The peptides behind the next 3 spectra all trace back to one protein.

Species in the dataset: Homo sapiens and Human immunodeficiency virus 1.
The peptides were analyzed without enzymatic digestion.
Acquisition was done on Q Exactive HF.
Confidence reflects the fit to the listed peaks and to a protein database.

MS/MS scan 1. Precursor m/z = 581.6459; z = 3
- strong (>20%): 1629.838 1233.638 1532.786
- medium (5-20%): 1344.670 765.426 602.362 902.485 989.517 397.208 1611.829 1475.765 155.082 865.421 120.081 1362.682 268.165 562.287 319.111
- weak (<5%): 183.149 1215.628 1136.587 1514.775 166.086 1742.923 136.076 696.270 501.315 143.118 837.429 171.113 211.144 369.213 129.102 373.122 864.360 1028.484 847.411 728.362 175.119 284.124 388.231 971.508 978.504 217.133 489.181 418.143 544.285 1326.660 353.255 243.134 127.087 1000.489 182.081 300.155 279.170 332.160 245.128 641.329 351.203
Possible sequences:
  LPGLEPFSHYTLNVR	high, 99%
Fragment ions: 120.081: immonium F, 127.087: int PG-CO, 136.076: immonium Y, 143.118: int GL-CO, 155.082: int PG, 171.113: int GL, 175.119: y_1, 183.149: a_2, 211.144: b_2, 217.133: int PF-CO, 243.134: int LE, 245.128: int PF, 268.165: b_3, 300.155: int GLE, 332.160: int PFS, 388.231: y_3, 397.208: int PGLE, 501.315: y_4, 562.287: b_10-H2O^2, 602.362: y_5, 641.329: int PGLEPF, 765.426: y_6, 902.485: y_7, 971.508: y_8-H2O, 978.504: b_9, 989.517: y_8, 1136.587: y_9, 1215.628: y_10-H2O, 1233.638: y_10, 1344.670: y_11-H2O, 1362.682: y_11, 1475.765: y_12, 1514.775: y_13-H2O, 1532.786: y_13, 1611.829: y_14-H2O, 1629.838: y_14, 1742.923: precursor

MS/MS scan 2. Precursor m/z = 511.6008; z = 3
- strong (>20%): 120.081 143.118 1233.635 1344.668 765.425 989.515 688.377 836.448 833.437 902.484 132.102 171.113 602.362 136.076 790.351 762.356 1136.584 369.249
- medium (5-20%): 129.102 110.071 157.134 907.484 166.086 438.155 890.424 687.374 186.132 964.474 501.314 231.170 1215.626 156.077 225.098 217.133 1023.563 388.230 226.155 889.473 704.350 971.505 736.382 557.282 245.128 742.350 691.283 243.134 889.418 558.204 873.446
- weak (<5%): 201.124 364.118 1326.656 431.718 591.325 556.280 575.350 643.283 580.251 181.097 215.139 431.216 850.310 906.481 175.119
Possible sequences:
  GLEPFSHYTLNVR	high, 99%
Fragment ions: 110.071: immonium H, 120.081: immonium F, 136.076: immonium Y, 143.118: a_2, 171.113: b_2, 175.119: y_1, 215.139: int TL, 217.133: int PF-CO, 225.098: int SH, 243.134: int LE, 245.128: int PF, 388.230: y_3, 501.314: y_4, 602.362: y_5, 765.425: y_6, 902.484: y_7, 971.505: y_8-H2O, 989.515: y_8, 1136.584: y_9, 1215.626: y_10-H2O, 1233.635: y_10, 1344.668: y_11-H2O
Probable co-eluting peptide: SPEDEYELLMPHRISSH [z=4] - 156.077: y_1, 558.204: b_5, 736.382: y_6, 833.437: y_7, 850.310: b_7, 964.474: y_8

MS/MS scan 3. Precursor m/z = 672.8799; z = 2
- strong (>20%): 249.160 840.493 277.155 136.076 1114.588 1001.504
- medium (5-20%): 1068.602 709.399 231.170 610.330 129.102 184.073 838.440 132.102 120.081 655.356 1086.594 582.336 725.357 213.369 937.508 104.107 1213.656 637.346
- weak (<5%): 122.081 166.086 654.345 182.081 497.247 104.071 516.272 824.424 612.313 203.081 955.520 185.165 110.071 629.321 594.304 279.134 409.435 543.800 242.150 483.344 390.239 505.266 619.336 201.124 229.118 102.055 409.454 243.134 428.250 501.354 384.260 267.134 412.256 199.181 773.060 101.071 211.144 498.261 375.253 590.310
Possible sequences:
  YIIDPRENIVI	high, 99%
Fragment ions: 102.055: immonium E, 132.102: y_1, 136.076: immonium Y, 201.124: int ID-CO, 229.118: int ID, 231.170: y_2, 249.160: a_2, 277.155: b_2, 390.239: b_3, 497.247: int PREN, 505.266: b_4, 610.330: int PRENI, 709.399: int PRENIV, 840.493: y_7, 937.508: y_8-H2O, 955.520: y_8, 1001.504: b_8, 1068.602: y_9, 1086.594: a_9, 1114.588: b_9, 1213.656: b_10

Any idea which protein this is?
Neuronal cell adhesion molecule (NRCAM, Q92823, Homo sapiens).

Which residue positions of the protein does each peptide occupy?
YIIDPRENIVI (56-66), LPGLEPFSHYTLNVR (915-929), GLEPFSHYTLNVR (917-929).

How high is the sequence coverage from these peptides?
The covered part amounts to 26 of 1304 residues (2%).